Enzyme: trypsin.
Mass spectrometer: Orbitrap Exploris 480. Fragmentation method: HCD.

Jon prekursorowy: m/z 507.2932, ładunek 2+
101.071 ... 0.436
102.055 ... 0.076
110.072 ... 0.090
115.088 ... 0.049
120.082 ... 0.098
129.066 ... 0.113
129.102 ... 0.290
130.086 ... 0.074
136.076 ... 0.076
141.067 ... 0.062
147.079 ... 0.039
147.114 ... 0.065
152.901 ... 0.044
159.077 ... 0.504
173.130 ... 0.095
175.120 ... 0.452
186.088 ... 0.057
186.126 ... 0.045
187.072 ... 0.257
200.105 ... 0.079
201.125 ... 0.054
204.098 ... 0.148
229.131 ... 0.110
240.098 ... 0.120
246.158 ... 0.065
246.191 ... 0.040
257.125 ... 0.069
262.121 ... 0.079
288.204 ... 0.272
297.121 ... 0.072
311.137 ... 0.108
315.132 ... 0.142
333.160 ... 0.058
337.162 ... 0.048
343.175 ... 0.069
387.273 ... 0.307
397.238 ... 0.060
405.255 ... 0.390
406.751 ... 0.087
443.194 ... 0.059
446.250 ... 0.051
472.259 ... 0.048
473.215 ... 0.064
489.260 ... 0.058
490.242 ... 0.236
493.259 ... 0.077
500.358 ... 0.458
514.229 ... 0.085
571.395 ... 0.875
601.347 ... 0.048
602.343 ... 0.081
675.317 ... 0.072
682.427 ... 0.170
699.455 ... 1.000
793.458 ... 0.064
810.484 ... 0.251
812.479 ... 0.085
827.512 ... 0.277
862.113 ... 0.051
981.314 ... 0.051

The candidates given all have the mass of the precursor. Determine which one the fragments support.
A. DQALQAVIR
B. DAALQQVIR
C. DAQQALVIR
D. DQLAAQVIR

The answer is C.

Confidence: 99%
Ions assigned: imm. Q (101.071) | a2 (159.077) | y1 (175.120) | b2 (187.072) | int(AQ) (200.105) | int(QQ-CO) (229.131) | int(QQ) (257.125) | y2 (288.204) | b3-H2O (297.121) | b3 (315.132) | y3 (387.273) | b4 (443.194) | y4 (500.358) | b5 (514.229) | y5 (571.395) | y6-NH3 (682.427) | y6 (699.455) | y7-NH3 (810.484) | y7 (827.512)